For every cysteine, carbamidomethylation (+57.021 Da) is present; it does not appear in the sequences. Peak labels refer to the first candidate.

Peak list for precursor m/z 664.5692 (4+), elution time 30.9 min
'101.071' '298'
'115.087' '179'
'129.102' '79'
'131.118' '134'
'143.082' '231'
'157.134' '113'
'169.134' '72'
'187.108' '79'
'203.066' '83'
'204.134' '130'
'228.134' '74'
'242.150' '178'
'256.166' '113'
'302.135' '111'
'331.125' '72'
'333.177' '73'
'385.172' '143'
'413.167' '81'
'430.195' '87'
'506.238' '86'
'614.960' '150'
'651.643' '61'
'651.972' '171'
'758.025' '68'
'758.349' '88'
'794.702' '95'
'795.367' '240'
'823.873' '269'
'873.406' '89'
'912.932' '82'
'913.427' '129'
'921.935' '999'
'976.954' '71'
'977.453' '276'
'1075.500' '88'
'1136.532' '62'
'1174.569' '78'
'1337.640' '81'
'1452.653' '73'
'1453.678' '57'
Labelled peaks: 921.94 y16(2+) | 101.07 immonium Q | 977.45 y17-NH3(2+) | 823.87 y14(2+) | 795.37 y13(2+) | 143.08 b2 | 115.09 a2 | 242.15 internal LQ | 614.96 y16(3+) | 204.13 y2 | 913.43 y16-NH3(2+) | 256.17 b3 | 302.14 internal SDV | 873.41 y15(2+) | 1075.50 y9 | 430.20 y4-H2O | 506.24 internal PVGHD | 203.07 internal SD | 912.93 y16-H2O(2+) | 1337.64 y11 | 187.11 y2-NH3 | 129.10 y1-H2O | 1174.57 y10 | 228.13 internal VQ | 1452.65 y12 | 333.18 y3 | 331.13 internal QSD | 976.95 y17-H2O(2+) | 758.03 y20(3+) | 1136.53 y20(2+)
Peptide matches:
1) AALQSDVQPVGHDYVEEVRNDEGK (confidence 99%)
Chemical formula: C112H175N33O42
Calculated monoisotopic mass: 2654.2572 Da
Explained intensity: 82%
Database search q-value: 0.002
Protein match: Zinc finger RNA-binding protein (ZFR, Q96KR1)
Protein positions: 555-578
Stretches of unproven order: S5-Q8, E16-D21, G23-K24

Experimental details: Taxonomy: Homo sapiens. Sample details: strain: HEK293T; material: cells, anti-FLAG immunoprecipitate (DVL3 gel band); genotype: FLAG-DVL3 overexpression; treatment: PLK1 co-expression; extract: TiO2 phosphopeptide enrichment. Enzymatic digestion was performed using trypsin. Recorded with HCD fragmentation (instrument: LTQ Orbitrap Elite).